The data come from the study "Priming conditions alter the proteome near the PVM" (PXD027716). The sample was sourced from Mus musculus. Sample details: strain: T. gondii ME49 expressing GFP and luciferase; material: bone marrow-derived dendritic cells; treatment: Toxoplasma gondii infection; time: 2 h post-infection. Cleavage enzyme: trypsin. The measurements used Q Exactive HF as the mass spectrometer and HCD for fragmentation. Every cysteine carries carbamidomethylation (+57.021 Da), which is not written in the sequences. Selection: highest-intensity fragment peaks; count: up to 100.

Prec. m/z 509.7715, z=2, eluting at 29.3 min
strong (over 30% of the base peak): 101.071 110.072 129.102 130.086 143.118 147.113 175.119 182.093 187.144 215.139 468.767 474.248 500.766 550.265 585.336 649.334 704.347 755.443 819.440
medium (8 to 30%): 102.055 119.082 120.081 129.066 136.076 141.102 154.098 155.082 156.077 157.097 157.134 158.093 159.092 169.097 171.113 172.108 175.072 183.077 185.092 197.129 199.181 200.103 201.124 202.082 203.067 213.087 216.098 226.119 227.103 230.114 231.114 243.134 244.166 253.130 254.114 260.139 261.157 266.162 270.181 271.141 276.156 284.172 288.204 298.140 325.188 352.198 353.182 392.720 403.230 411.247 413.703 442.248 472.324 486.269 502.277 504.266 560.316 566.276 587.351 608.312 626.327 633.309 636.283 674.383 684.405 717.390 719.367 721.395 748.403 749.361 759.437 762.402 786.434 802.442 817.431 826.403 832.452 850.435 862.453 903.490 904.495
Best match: QAAVVM[Oxidation]LDR
Assignment confidence: secure
Formula: C42H75N13O14S
Theoretical neutral mass: 1017.5277 Da
Precursor mass error: +0.7 ppm
Intensity explained: 31%
Backbone bonds with an ion: 6 of 8
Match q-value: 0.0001
Source protein: E3 ubiquitin-protein ligase RNF213 (Rnf213, E9Q555)
Location: 500-508
Protein's organism: Mus musculus
Measured neutral mass: 1017.528 Da
Order taken from the database: Q1-A2, L7-D8
Fragment ions:
101.071	a1
158.093	y1-17
172.108	a2
175.119	y1
182.093	b2-18
183.077	b2-17
200.103	b2
253.130	b3-18
254.114	b3-17
270.181	int. AVV
271.141	b3
352.198	b4-18
353.182	b4-17
403.230	y3
486.269	y4-64
500.766	precursor-18^2+
550.265	y4
585.336	y5-64
649.334	y5
684.405	y6-64
748.403	y6
755.443	y7-64
819.440	y7
Further peaks fit a co-eluting peptide: APEIM[Oxidation]LNSK, 2+, precursor 509.77. Ions: y1 147.113, b2 169.097, b3 298.140, y5 608.312, y6 721.395, y7 850.435